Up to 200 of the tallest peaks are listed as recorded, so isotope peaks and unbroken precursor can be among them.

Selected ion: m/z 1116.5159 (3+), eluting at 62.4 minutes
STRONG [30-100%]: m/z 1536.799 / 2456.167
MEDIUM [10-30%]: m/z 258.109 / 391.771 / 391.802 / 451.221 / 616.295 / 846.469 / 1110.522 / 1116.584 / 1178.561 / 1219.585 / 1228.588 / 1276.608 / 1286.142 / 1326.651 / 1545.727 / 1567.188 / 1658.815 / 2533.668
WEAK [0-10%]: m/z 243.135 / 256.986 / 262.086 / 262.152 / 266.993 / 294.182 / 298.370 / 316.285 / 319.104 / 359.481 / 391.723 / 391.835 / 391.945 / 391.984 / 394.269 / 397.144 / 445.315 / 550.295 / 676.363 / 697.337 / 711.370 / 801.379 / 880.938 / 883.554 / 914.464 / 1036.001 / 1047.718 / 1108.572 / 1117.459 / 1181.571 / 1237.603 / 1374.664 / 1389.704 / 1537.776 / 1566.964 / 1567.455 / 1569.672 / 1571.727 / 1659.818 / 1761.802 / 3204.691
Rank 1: ADAEMM[+15.9949]NITGIDYFTLGNHEFDTGNEGLKK, 0.50 / ADAEM[+15.9949]MNITGIDYFTLGNHEFDTGNEGLKK, 0.40
Precursor neutral mass: 3346.526 Da
Ions assigned (first sequence):
b3	258.109
y4	445.315
y8	846.469
y10	1108.572
precursor-H2O³⁺	1110.522
y11-H2O	1219.585
y22²⁺	1228.588
y11	1237.603
y23-NH3²⁺	1276.608
y12	1374.664
y14	1545.727
y15	1658.815
y15 isotope	1659.818
y22	2456.167
Likely co-fragmented peptide: EPIEVEPLPTDVLNAPQDEK, 2+, precursor 1117.07. Ions: y5 616.295, b6 697.337, y7 801.379, y8 914.464, y12 1326.651, y14 1536.799

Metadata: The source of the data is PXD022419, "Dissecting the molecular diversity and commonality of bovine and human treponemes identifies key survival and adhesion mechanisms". Conditions of this sample: organism: Treponema phagedenis; material: cell pellet. Proteins were subjected to digestion with trypsin. Instrument of acquisition: Q Exactive.